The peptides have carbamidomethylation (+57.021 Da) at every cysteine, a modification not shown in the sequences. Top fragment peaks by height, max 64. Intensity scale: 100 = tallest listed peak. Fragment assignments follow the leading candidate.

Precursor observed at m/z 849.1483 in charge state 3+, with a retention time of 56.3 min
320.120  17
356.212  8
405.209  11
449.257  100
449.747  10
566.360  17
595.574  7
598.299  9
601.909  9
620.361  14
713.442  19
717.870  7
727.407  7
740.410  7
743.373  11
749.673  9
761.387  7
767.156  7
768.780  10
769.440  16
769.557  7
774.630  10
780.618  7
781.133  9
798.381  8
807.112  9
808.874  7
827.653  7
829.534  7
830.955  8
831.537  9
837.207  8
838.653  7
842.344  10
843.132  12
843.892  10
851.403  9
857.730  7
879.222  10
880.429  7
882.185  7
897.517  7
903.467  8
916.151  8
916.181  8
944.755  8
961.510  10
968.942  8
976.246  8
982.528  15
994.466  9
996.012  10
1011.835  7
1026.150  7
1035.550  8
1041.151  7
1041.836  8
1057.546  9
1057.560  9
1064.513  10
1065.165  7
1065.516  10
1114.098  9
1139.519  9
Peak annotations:
897.52 y8
449.26 y8++
982.53 y18++
356.21 b3 +EII
843.13 parent-H2O+++
Proposed sequence: EIILIAATNRPDILDPALMRPGR
Conf.: possible, 60%
Measured neutral mass: 2544.423 Da

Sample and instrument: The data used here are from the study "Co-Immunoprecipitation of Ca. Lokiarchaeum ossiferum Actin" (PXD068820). Species sampled: Candidatus Lokiarchaeum ossiferum. Sample conditions: material: formaldehyde-crosslinked cell lysate; treatment: anti-Lokiactin antibody pull-down; extract: immunoprecipitation, on-bead digest. Digested with trypsin. Run on timsTOF HT.